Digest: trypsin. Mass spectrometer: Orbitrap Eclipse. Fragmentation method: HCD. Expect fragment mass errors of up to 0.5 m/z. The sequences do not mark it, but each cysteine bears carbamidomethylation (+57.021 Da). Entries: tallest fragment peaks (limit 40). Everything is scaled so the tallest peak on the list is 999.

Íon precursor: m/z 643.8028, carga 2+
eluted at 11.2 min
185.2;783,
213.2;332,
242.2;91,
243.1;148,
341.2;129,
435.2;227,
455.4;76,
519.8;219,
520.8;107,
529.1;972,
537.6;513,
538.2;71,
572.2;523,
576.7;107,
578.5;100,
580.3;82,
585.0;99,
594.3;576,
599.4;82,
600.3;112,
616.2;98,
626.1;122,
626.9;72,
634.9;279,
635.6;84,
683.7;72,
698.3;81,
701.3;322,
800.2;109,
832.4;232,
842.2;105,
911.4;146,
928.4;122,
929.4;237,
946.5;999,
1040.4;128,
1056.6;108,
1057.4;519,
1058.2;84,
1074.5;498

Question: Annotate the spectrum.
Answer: 435.2 y3; 572.2 y4; 701.3 y5; 832.4 y6; 946.5 y7; 1074.5 y8; 537.6 y8++; 594.3 y9++; 213.2 b2; 341.2 b3; 455.4 b4; 928.4 y7-H2O; 929.4 y7-NH3; 698.3 b6-NH3; 185.2 a2; 634.9 prec-H2O++

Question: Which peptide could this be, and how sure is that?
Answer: VLQNMEHCQK, probability 99%

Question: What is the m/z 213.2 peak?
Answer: m/z 213.2, ion b2, the first 2 residues (VL), charge 1+.

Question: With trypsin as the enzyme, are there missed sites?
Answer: Missed sites: 0.

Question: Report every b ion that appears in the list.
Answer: b2, b3 and b4.

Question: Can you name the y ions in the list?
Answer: y3, y4, y5, y6, y7, y8 and y9.